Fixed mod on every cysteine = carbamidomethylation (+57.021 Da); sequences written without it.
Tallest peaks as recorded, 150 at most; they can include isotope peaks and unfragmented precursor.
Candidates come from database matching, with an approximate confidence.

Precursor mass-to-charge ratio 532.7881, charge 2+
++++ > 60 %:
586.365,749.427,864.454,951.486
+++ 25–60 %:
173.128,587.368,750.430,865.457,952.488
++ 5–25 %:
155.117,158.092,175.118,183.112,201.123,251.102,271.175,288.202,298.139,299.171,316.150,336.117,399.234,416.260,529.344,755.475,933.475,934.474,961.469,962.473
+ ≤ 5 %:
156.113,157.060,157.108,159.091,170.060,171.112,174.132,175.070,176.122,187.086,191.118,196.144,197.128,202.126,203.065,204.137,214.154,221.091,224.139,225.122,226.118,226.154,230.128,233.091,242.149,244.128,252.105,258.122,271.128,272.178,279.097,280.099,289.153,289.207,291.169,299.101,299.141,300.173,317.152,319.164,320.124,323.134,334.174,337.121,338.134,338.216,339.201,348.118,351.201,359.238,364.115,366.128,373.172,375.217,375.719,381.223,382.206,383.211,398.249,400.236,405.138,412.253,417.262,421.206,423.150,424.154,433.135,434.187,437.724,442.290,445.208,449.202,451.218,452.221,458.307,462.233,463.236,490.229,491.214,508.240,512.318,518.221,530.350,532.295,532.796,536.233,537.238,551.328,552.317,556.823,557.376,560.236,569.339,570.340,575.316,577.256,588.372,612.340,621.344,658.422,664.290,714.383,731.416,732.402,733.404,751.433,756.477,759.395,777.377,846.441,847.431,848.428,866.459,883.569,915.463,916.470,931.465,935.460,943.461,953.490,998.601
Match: LSDYGLQLR (99%)
Modified residues: none; Formula: C47H77N13O15; Intensity explained: 88%; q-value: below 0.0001; Protein's organism: Pseudomonas aeruginosa; Measured neutral mass: 1063.562 Da; Residues the ladder does not order: none
Fragment matches: 175.118 -> y1+ +R; 288.202 -> y2+ +L; 416.260 -> y3+ +Q; 529.344 -> y4+ +L; 586.365 -> y5+ +G; 749.427 -> y6+ +Y; 375.217 -> y6++; 864.454 -> y7+ +D; 951.486 -> y8+ +S; 201.123 -> b2+ +LS; 316.150 -> b3+ +D; 536.233 -> b5+ +YG; 777.377 -> b7+ +LQ; 157.108 -> y1-H2O+; 158.092 -> y1-NH3+; 271.175 -> y2-NH3+; 398.249 -> y3-H2O+; 399.234 -> y3-NH3+; 512.318 -> y4-NH3+; 569.339 -> y5-NH3+; 732.402 -> y6-NH3+; 846.441 -> y7-H2O+; 847.431 -> y7-NH3+; 933.475 -> y8-H2O+; 183.112 -> b2-H2O+; 298.139 -> b3-H2O+; 518.221 -> b5-H2O+; 173.128 -> a2+; 508.240 -> a5+; 171.112 -> internal GL; 175.070 -> internal SD-CO; 203.065 -> internal SD; 214.154 -> internal LQ-CO; 221.091 -> internal YG; 242.149 -> internal LQ; 251.102 -> internal DY-CO; 279.097 -> internal DY; 299.171 -> internal GLQ; 334.174 -> internal YGL; 336.117 -> internal DYG; 348.118 -> internal SDY-H2O; 366.128 -> internal SDY; 412.253 -> internal GLQL; 423.150 -> internal SDYG; 449.202 -> internal DYGL; 462.233 -> internal YGLQ; 174.132 -> a2+ iso1; 176.122 -> y1+ iso1; 202.126 -> b2+ iso1; 252.105 -> internal DY-CO iso1; 272.178 -> y2-NH3+ iso1; 280.099 -> internal DY iso1; 289.207 -> y2+ iso1; 299.141 -> b3-H2O+ iso1; 300.173 -> internal GLQ iso1; 317.152 -> b3+ iso1; 337.121 -> internal DYG iso1; 375.719 -> y6++ iso1; 400.236 -> y3-NH3+ iso1; 417.262 -> y3+ iso1; 424.154 -> internal SDYG iso1; 463.236 -> internal YGLQ iso1; 530.350 -> y4+ iso1; 537.238 -> b5+ iso1; 570.340 -> y5-NH3+ iso1; 587.368 -> y5+ iso1; 588.372 -> y5+ iso2; 733.404 -> y6-NH3+ iso1; 750.430 -> y6+ iso1; 751.433 -> y6+ iso2; 848.428 -> y7-NH3+ iso1; 865.457 -> y7+ iso1; 866.459 -> y7+ iso2; 934.474 -> y8-H2O+ iso1; 952.488 -> y8+ iso1; 953.490 -> y8+ iso2

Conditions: Sample origin: Pseudomonas aeruginosa PAO1. Conditions of this sample: material: cells; medium: M9 minimal medium; time: 16 h (mid-log phase). Proteolytic enzyme: trypsin. Instrument of acquisition: Q Exactive.